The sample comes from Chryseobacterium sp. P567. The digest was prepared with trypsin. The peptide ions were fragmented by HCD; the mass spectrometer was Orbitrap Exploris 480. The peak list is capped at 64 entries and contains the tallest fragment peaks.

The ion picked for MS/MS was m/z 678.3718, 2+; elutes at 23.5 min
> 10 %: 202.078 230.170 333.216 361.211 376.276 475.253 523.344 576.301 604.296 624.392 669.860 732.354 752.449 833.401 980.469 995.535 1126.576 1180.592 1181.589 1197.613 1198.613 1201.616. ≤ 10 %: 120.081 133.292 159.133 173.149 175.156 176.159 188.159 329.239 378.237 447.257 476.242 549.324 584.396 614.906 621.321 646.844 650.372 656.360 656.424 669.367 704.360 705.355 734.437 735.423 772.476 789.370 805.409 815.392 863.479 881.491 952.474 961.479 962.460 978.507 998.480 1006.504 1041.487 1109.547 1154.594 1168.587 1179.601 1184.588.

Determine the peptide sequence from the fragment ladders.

The neutral mass is 1354.729 Da for the 2+ precursor at m/z 678.3718.

The y-ion series, read from the C-terminus, with a start of 19.018 (water plus a proton):
y1 376.276: +357.258 = K(+229.16)
y2 523.344: +147.068 = F
y3 624.392: +101.048 = T
y4 752.449: +128.057 = Q
y5 881.491: +129.042 = E
y6 995.535: +114.044 = N
From: last y ion; to: whole peptide (MH+); difference: 360.20 = M with the terminal +229.16

b series, read from the N-terminus, beginning at a proton (1.007):
b1 361.211: +360.204 = M with the terminal +229.16
b2 475.253: +114.042 = N
b3 604.296: +129.043 = E
b4 732.354: +128.058 = Q
b5 833.401: +101.047 = T
b6 980.469: +147.068 = F
What is left from the last b ion to MH+ less water: 357.26 = K(+229.16)

For the matched peptide, [TMT6plex]-MNEQTFK[TMT6plex], the calculated mass is 1354.732 Da.

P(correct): 99%
Ion assignments:
- immonium F, 120.081
- whole tag, 230.170
- a1, 333.216
- b1, 361.211
- y1, 376.276
- a2, 447.257
- b2, 475.253
- y2, 523.344
- a3, 576.301
- b3, 604.296
- y3, 624.392
- prec-H2O 2+, 669.367
- prec-NH3 2+, 669.860
- a4, 704.360
- b4, 732.354
- y4-H2O, 734.437
- y4-NH3, 735.423
- y4, 752.449
- a5, 805.409
- b5-H2O, 815.392
- b5, 833.401
- y5-H2O, 863.479
- y5, 881.491
- a6, 952.474
- b6-H2O, 962.460
- y6-NH3, 978.507
- b6, 980.469
- y6, 995.535